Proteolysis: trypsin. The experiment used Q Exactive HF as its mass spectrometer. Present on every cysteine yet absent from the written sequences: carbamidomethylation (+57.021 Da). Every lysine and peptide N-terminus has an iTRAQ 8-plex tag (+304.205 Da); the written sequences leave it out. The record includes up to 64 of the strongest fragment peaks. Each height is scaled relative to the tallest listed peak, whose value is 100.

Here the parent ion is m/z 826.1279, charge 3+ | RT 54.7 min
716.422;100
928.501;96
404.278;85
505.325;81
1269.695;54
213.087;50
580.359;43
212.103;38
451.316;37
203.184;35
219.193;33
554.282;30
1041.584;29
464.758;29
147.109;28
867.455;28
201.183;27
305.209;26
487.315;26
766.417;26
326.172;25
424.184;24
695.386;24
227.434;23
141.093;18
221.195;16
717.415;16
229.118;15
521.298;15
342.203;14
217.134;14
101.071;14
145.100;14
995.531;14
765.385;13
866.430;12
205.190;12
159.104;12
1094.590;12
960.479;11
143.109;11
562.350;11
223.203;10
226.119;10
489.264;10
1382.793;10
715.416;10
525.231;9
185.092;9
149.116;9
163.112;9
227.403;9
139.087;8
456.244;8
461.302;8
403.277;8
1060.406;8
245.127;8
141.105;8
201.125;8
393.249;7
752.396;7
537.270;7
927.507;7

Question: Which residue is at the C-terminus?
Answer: K, lysine.

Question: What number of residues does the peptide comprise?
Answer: Residues: 17.

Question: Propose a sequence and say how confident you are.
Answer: VTPNPDLLDLVQTADEK, 99%

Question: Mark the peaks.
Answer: 101.071 -> immonium Q, 185.092 -> int PD-CO, 212.103 -> int PN, 213.087 -> int PD, 229.118 -> int DL, 326.172 -> int PDL, 342.203 -> int DLL, 404.278 -> b1, 424.184 -> int PNPD, 451.316 -> y1, 456.244 -> int DLVQ, 487.315 -> b2-H2O, 489.264 -> y6-H2O++, 505.325 -> b2, 554.282 -> int PDLLD, 562.350 -> y2-H2O, 580.359 -> y2, 695.386 -> y3, 716.422 -> b4, 766.417 -> y4, 928.501 -> b6, 995.531 -> y6, 1041.584 -> b7, 1094.590 -> y7, 1269.695 -> b9

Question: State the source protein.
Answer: Synaptopodin (SYNPO, A0A452FVS2), residues 389 to 405 (not unique: other genes encoding it, 1).

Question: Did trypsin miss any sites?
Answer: The peptide contains none.